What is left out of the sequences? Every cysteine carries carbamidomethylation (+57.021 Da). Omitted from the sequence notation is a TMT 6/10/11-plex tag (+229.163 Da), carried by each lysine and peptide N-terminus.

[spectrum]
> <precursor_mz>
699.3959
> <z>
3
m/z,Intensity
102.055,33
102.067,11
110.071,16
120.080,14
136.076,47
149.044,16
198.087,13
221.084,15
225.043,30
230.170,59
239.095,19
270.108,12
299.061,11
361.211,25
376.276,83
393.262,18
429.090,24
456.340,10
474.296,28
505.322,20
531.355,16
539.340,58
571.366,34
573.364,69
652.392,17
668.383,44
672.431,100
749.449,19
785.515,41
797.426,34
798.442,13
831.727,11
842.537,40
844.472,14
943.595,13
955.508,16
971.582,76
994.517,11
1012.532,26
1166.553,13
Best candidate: MIVVLGEIGGTEEYK
Certainty: 99%
Modifications: only the fixed ones
Formula: C89[13C]8H160N18[15N]2O28S
Calculated monoisotopic mass: 2095.1641 Da
Cleavages seen: 11 of 14
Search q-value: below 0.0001
Protein match: ATP-citrate synthase (Acly, P16638)
Observed mass: 2095.166 Da
Order not fixed by the main ion series: I8-T11
Peak identities:
102.055	imm. E
136.076	imm. Y
230.170	intact tag
361.211	b1
376.276	y1
474.296	b2
539.340	y2
573.364	b3
668.383	y3
672.431	b4
785.515	b5
797.426	y4
842.537	b6
971.582	b7

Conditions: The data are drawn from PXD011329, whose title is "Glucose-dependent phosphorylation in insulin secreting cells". Biological source: Rattus norvegicus. The sample: strain: INS-1E; material: cell lysate; medium: Krebs-Ringer bicarbonate HEPES buffer; multiplexed conditions: high glucose 16.7 mM and low glucose 2.5 mM at 5, 30 and 60 min. Digestion of the proteins employed trypsin. What were the spectra measured on? LTQ Orbitrap Elite.